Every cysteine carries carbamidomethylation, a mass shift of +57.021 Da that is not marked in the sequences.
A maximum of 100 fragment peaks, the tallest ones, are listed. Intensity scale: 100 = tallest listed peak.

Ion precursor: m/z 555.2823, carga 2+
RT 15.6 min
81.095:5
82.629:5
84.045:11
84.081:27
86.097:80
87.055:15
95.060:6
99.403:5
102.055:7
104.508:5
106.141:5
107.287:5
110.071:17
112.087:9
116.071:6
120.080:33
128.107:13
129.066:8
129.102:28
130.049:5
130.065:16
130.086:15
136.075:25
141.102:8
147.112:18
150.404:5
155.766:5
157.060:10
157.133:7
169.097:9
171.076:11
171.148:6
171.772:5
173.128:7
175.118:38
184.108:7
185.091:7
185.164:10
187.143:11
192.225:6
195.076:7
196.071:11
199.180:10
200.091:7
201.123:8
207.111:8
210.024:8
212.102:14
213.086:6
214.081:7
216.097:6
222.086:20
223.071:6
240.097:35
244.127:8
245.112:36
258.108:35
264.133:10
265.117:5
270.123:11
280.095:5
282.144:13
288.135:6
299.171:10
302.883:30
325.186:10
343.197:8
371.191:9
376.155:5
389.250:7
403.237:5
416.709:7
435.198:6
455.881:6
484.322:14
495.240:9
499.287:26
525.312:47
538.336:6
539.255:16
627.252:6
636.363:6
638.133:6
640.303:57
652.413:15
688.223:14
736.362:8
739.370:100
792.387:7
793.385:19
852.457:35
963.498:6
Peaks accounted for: y1 +R (175.118); y4 +SYN (539.255); y5 +T (640.303); y6 +V (739.370); y7 +I (852.457); b1 +(ac)-N (157.060); b2 +T (258.108); b3 +I (371.191); y3-NH3 (435.198); b2-H2O (240.097); a1 (129.066); a3 (343.197); immonium L/I (86.097); immonium N (87.055); immonium R-NH3 (112.087); immonium Y (136.075)
Match: (ac)-NTIVTSYNR, probability 0.90
Mods: acetylation on the N-terminus
Calculated monoisotopic mass: 1108.5513 Da
Mass error: -1.1 ppm
Explained intensity: 37%
Bonds covered: 6 of 8
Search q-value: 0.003
From protein: Aconitate hydratase, mitochondrial (Aco2, Q99KI0)
Order taken from the database: S6-N8

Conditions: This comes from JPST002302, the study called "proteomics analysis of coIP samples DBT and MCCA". Source species: Mus musculus. The digestion used trypsin. Acquired on Q Exactive with HCD.